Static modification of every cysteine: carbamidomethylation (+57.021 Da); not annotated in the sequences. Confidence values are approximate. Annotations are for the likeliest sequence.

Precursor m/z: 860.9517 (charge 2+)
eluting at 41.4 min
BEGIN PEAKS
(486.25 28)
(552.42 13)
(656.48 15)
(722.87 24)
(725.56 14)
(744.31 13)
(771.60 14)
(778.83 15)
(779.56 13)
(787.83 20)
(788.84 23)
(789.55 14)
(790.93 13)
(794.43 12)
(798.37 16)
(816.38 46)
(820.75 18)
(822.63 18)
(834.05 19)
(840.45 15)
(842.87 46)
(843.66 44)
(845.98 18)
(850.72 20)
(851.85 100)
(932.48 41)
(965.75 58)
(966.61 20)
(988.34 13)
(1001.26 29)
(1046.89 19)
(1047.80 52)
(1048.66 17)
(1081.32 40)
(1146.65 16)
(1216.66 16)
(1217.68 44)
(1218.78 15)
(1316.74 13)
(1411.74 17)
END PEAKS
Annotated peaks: 552.42 (y4); 932.48 (y8); 1146.65 (y10); 1217.68 (y11); 1316.74 (y12); 722.87 (y13^2); 789.55 (b7); 1411.74 (b13); 486.25 (b4-H2O); 656.48 (b6-H2O); 851.85 (prec-H2O^2); 1218.78 (y11 M+1)
Best match: EFKVAVN[Deamidated]GVHSLEYK
Match confidence: confident, 99%
Formula: C79H121N19O24 | Theoretical neutral mass: 1719.8832 Da | Precursor mass error: +3.3 ppm | Share of listed intensity explained: 34% | Cleavages seen: 7 of 14 | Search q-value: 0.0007 | Precursor neutral mass: 1719.889 Da

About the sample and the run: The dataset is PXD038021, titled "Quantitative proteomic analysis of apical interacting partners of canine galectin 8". organism=Canis lupus familiaris. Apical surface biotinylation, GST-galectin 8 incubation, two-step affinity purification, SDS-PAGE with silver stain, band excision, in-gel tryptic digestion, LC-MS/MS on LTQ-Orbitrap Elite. Cleavage enzyme: trypsin. Mass spectrometer LTQ Orbitrap Elite, fragmentation CID. Expect fragment mass errors of up to 0.5 m/z.